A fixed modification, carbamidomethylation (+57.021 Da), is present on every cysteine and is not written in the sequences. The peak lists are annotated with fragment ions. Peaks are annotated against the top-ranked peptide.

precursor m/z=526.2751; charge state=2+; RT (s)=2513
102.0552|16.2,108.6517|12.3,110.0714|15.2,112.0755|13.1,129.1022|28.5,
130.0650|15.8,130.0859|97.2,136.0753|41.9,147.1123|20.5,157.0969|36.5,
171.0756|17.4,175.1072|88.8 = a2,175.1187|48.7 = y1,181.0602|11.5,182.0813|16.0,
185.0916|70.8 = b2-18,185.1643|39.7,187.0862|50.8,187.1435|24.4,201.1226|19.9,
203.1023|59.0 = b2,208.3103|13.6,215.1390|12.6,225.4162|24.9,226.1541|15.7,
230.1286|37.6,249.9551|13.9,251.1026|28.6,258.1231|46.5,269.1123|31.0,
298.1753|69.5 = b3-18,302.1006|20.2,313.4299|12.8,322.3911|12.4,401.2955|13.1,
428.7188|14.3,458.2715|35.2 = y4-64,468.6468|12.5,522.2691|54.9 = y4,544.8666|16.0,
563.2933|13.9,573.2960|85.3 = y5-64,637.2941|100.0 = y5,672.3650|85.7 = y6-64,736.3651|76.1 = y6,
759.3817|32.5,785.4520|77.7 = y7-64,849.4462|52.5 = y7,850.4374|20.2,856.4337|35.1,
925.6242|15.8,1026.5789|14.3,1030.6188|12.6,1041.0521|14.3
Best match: TTLVDSM[Oxidation]LR, probability 99%
Modifications: oxidation on M7
Elemental formula: C43H78N12O16S
Precursor mass error: -2.2 ppm
Intensity explained: 48%
Cleavages seen: 5 of 8

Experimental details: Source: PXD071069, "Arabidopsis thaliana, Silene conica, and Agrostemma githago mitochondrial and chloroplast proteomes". The proteins had been digested by trypsin. MS instrument: Q Exactive HF | fragmentation: HCD.